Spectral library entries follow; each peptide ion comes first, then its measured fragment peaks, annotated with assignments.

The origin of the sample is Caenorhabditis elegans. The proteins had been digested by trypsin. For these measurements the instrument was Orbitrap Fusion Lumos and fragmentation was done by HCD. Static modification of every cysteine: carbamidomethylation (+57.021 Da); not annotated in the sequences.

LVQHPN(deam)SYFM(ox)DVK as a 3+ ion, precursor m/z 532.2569
110.0718 (5) "imm. H"
120.0810 (9) "imm. F"
129.1032 (8) "y1-H2O"
136.0760 (18) "imm. Y"
147.1131 (12) "y1"
175.1192 (9)
178.2451 (6)
180.1024 (5)
183.1498 (11)
185.1658 (38) "a2"
187.1448 (70)
211.1451 (7)
213.1608 (9) "b2"
215.1401 (24)
220.1203 (8)
221.1040 (13)
221.1280 (7)
237.1227 (5)
246.1828 (18) "y2"
248.1158 (17)
249.0993 (26)
249.1237 (5)
261.1270 (5)
266.1267 (9)
359.2043 (6)
365.1954 (17) "int VQH"
444.2492 (6) "y4-CH4SO"
472.2926 (7)
514.3013 (5)
559.2496 (6) "y9²⁺"
585.3739 (9)
591.3176 (6) "y5-CH4SO"
601.3457 (32)
618.3014 (8)
627.7812 (9) "y10²⁺"
651.3010 (12)
655.3161 (9) "y5"
682.8049 (12) "y11-H2O²⁺"
683.3039 (19) "y11-NH3²⁺"
683.7963 (5)
686.4226 (5)
689.3398 (5)
702.3926 (33)
720.3698 (16)
732.3994 (8)
741.3475 (10) "y12²⁺"
746.3694 (4)
754.3702 (6)
777.3986 (5) "b7"
793.4255 (7)
800.4678 (20)
803.4340 (12)
831.4460 (9)
841.4135 (7) "y7-CH4SO"
849.4621 (100)
853.4357 (16)
872.3095 (5)
880.4549 (6)
901.5059 (5)
905.4221 (10) "y7"
1053.4928 (24) "y9-CH4SO"
1116.5134 (8)
1117.4932 (53) "y9"
1120.4240 (5)
Probability correct: 98%

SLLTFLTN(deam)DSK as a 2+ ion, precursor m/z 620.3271
115.5001 (2)
120.0810 (4) "imm. F"
129.1027 (3) "y1-H2O"
147.1137 (3) "y1"
152.1078 (2)
169.1338 (2)
173.1291 (90) "a2"
175.1198 (2)
178.2508 (2)
187.1449 (10) "int LT-CO"
197.1295 (4) "int LT-H2O"
199.1818 (3)
201.1242 (79) "b2"
215.1401 (16) "int LT"
216.1368 (2) "y2-H2O"
221.1289 (6) "int TF-CO"
233.1664 (3) "int FL-CO"
234.1457 (26) "y2"
249.1243 (7) "int TF"
261.1599 (4) "int FL"
269.1868 (4)
284.1618 (3)
314.2087 (16) "b3"
328.2252 (2) "int LLT"
331.1648 (2) "y3-H2O"
332.1099 (4) "int TN(deam)D"
344.1989 (11) "int LTF-H2O"
349.1734 (15) "y3"
362.2089 (7) "int LTF"
397.2465 (10) "b4-H2O"
413.2184 (3)
415.2576 (9) "b4"
419.1451 (2) "int TN(deam)DS"
431.2295 (4)
445.1939 (4) "int LTN(deam)D"
446.1897 (3) "y4-H2O"
447.2961 (2)
464.2014 (25) "y4"
499.2936 (3)
511.2651 (6) "y9-H2O²⁺"
526.3015 (2)
544.3148 (4) "b5-H2O"
547.2399 (6) "y5-H2O"
565.2492 (55) "y5"
567.8035 (2) "y10-H2O²⁺"
592.2645 (3)
611.3224 (4) "precursor-H2O²⁺"
657.4017 (2) "b6-H2O"
660.3232 (5) "y6-H2O"
661.3148 (2)
675.3123 (2)
678.3325 (52) "y6"
693.3118 (3)
788.3832 (3)
806.3925 (2)
807.3895 (7) "y7-H2O"
825.4010 (71) "y7"
869.5053 (3)
882.4262 (2)
908.4391 (11) "y8-H2O"
926.4485 (100) "y8"
936.4360 (7)
1021.5200 (11) "y9-H2O"
1039.5327 (60) "y9"
Probability correct: 99%